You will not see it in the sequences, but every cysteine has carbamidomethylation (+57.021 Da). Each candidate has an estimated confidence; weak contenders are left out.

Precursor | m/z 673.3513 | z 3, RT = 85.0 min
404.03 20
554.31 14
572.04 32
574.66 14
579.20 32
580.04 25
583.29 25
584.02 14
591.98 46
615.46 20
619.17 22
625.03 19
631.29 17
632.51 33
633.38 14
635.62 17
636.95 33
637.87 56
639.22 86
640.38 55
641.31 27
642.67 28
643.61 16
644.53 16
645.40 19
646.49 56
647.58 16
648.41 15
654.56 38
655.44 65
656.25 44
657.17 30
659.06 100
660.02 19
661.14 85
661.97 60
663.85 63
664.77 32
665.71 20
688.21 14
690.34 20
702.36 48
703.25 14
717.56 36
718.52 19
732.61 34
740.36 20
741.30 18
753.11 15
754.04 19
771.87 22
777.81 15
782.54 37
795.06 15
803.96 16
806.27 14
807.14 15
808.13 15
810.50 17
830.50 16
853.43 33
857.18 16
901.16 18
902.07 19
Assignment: AATDPVFPPGIVDVYGIMR, 0.90
Molecular formula: C93H144N22O26S
Monoisotopic mass: 2017.0343 Da
Bonds covered: 7 of 18
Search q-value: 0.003
Neutral mass: 2017.032 Da
Order not shown by the fragments: A1-D4, P5-V6, P8-V12, D13-V14, G16-I17, M18-R19
What each peak is: y_12^2 = 659.06; y_5 = 639.22; b_7 = 702.36; y_13^2 = 732.61; y_7 = 853.43; b_12^2 = 583.29; b_15^2 = 771.87; b_14^2 = 690.34; b_17^2 = 857.18; y_15^2 = 830.50; b_7 13C = 703.25

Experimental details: The proteins underwent trypsin digestion. Note that fragmentation was by CID. Fragment m/z values are accurate only to about 0.5.